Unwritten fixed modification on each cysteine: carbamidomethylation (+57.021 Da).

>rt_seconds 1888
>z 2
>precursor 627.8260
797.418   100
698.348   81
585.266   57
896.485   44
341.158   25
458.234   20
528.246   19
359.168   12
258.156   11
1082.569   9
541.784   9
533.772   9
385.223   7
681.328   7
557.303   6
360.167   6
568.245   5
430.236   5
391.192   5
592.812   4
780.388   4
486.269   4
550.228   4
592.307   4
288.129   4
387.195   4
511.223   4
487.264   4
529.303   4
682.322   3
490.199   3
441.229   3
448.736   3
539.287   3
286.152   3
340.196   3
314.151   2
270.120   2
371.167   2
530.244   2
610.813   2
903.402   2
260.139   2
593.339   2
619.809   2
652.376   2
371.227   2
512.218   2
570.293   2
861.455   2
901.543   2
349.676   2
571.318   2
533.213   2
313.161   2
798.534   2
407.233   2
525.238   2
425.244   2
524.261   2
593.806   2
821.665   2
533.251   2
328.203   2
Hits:
1. ATWVVLGHSER	99%
Calculated monoisotopic mass: 1253.6517 Da
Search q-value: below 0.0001
Peptide ends: one end was not made by the enzyme
Order taken from the database: S9-R11
Fragment ions: y3 (391.19) | y4 (528.25) | y5 (585.27) | y6 (698.35) | y6++ (349.68) | y7 (797.42) | y8 (896.49) | y9 (1082.57) | y9++ (541.78) | y10++ (592.31) | b3 (359.17) | b4 (458.23) | b5 (557.30) | y2-H2O (286.15) | y4-NH3 (511.22) | y5-NH3 (568.25) | y6-NH3 (681.33) | y7-NH3 (780.39) | b3-H2O (341.16) | b5-H2O (539.29) | b6-H2O (652.38) | a5 (529.30) | int(TW-CO) (260.14) | int(TW-H2O) (270.12) | int(TW) (288.13) | int(TWV) (387.20) | int(VLGH) (407.23) | int(TWVV) (486.27) | y10++ isotope (592.81)

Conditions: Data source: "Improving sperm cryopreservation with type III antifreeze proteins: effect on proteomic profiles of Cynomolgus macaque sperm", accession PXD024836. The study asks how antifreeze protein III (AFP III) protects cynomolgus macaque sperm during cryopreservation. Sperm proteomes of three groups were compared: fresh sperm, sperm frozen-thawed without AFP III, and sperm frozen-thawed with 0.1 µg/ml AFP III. Peptides were generated by digestion with trypsin. Data acquired on timsTOF Pro.